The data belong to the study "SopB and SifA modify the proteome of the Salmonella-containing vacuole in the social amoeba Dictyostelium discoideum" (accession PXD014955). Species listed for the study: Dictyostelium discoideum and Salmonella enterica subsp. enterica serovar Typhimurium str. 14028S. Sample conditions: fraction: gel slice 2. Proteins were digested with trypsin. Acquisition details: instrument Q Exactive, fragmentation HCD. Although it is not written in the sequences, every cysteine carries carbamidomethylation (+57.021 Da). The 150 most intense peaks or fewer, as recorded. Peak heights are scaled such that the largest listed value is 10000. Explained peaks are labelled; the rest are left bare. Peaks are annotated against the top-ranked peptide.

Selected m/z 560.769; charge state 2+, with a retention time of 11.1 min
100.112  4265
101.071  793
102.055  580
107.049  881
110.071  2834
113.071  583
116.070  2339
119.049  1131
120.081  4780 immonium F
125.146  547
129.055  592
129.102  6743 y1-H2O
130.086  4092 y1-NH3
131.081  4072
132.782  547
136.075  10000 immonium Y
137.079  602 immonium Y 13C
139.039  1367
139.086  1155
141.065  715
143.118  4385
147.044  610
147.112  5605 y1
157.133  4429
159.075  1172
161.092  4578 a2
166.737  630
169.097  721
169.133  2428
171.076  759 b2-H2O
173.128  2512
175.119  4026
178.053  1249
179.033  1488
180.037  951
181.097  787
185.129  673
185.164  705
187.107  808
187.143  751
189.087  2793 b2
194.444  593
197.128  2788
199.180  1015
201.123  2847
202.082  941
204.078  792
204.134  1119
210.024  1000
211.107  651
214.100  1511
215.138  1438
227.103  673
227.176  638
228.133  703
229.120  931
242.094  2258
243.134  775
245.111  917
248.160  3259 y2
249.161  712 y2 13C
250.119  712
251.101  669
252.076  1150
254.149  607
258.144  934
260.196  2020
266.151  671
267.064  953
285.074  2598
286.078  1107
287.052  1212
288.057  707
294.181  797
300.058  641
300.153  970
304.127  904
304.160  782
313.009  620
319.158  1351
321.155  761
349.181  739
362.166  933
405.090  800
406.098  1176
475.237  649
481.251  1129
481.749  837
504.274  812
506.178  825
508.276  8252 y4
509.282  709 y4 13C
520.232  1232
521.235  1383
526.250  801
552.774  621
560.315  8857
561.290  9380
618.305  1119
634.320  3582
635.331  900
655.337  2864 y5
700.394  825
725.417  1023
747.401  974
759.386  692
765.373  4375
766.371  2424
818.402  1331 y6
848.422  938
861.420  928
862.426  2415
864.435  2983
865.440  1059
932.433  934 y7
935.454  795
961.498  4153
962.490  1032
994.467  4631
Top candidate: TSNYFPYTK, probability 0.99
Modified residues: none; Elemental formula: C53H73N11O16; Calculated mass: 1119.5237 Da; Matched intensity: 27%; Bond coverage: 6 of 8; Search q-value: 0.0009; Species: Dictyostelium discoideum